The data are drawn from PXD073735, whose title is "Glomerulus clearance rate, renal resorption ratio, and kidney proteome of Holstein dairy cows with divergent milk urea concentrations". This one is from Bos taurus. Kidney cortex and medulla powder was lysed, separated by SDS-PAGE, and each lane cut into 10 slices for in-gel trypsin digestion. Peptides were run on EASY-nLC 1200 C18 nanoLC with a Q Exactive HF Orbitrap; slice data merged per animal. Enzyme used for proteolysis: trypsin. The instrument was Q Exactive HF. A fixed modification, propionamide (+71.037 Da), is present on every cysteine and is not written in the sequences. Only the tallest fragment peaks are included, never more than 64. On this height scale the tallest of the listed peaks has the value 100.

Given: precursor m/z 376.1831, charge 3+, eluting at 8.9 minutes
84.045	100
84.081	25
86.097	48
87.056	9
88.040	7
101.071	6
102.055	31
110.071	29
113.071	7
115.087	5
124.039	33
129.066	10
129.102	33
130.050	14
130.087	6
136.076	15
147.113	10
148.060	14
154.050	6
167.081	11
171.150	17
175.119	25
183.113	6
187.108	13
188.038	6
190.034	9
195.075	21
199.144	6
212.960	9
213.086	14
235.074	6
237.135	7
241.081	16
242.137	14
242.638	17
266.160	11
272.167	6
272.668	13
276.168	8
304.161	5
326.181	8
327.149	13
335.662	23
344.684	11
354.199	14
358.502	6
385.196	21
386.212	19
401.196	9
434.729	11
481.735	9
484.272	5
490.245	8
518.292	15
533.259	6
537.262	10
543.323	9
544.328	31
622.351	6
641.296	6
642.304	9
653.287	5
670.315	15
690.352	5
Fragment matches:
- 148.060: y1+
- 533.259: y4+
- 670.315: y5+
- 335.662: y5++
- 385.196: y6++
- 434.729: y7++
- 490.245: b8++
- 130.050: y1-H2O+
- 653.287: y5-NH3+
- 327.149: y5-NH3++
- 241.081: b2-H2O+
- 481.735: b8-NH3++
- 102.055: a1+
- 84.045: immonium E-H2O
- 84.081: immonium K-NH3
- 101.071: immonium Q
- 110.071: immonium H
Sequence: EEVVHKEQE
How sure: near certain, 99%
Modifications: none | Chemical formula: C47H75N13O19 | Monoisotopic mass: 1125.5302 Da | Bond coverage: 5 of 8 | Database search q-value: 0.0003 | Measured neutral mass: 1125.527 Da | Residues whose order the peaks leave open: K6-Q8